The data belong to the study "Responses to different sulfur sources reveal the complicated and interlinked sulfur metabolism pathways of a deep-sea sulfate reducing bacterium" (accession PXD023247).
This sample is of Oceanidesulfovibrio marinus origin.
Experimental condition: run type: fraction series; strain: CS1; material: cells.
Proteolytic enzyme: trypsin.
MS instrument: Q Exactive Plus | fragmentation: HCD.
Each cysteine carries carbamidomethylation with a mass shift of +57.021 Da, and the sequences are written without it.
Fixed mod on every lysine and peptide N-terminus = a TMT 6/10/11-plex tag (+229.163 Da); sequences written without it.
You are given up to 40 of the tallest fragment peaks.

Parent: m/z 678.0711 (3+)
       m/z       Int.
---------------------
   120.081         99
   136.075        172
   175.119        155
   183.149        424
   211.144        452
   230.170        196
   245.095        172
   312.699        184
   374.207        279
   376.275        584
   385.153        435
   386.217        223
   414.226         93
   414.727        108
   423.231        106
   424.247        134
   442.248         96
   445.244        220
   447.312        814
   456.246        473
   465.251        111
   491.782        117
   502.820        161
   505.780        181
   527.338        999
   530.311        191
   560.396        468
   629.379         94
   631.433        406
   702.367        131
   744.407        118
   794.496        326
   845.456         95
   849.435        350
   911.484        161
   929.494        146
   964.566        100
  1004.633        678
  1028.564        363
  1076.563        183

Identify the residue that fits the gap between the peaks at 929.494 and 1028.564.
The gap comes to 99.070. The residue that fits is valine (V), residue mass 99.068.

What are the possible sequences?
SPLPM[Oxidation]GTVPLYALAK [near certain, 99%]

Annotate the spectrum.
y(1) (376.275), y(2) (447.312), y(3) (560.396), y(4) (631.433), y(5) (794.496), y(7) (1004.633), y(7)++ (502.820), b(3) (527.338), b(7) (929.494), b(8) (1028.564), b(7)-H2O (911.484), b(8)-CH4SO (964.566), int(PL-CO) (183.149), int(PL) (211.144), int(PM[Oxidation]) (245.095), int(PLY) (374.207), int(PLYA) (445.244), imm. Y (136.075), tag ion (230.170)

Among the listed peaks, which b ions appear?
b3, b7 and b8.